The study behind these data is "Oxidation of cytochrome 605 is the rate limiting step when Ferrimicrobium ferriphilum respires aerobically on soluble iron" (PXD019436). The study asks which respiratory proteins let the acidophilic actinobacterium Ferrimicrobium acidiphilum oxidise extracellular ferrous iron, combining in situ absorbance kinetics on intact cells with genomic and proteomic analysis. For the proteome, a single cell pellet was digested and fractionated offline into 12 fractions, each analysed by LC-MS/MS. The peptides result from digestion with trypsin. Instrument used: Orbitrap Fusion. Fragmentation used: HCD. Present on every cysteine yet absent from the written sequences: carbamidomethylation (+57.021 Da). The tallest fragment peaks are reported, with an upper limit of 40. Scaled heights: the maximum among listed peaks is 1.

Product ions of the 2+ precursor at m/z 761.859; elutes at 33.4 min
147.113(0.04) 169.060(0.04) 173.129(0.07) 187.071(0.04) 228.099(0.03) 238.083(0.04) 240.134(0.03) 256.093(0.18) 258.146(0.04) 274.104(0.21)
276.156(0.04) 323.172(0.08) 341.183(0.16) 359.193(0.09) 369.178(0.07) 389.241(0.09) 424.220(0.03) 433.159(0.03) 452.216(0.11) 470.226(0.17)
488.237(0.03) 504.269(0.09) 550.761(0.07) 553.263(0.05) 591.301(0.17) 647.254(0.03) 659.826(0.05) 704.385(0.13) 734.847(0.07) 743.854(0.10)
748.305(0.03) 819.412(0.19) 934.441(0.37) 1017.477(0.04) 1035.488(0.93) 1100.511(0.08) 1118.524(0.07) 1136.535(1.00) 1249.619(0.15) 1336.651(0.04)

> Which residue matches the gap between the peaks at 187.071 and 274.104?
The observed gap, 87.033, agrees with the residue mass of serine (S), 87.032.

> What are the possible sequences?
{"Q[Deamidated]GSLTTDDLSDLEK": "very strong"}

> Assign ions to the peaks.
1136.54 → y10
1035.49 → y9
934.44 → y8
274.10 → b3
819.41 → y7
256.09 → b3-18
470.23 → b5-18
591.30 → y5
1249.62 → y11
704.39 → y6
504.27 → y4
359.19 → internal-GSLT
389.24 → y3
369.18 → b4-18
1118.52 → y10-18
659.83 → y12-18^2+
1017.48 → y9-18
1336.65 → y12
147.11 → y1
258.15 → y2-18
276.16 → y2
169.06 → b2-18
187.07 → b2
488.24 → b5
433.16 → internal-TTDD

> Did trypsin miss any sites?
None present.

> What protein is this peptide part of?
Ribosome-recycling factor (frr, A0A0D8FWE9), residues 150 to 163.

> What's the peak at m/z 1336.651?
You are looking at y12 at m/z 1336.651, which corresponds to the last 12 residues (SLTTDDLSDLEK), charge 1+.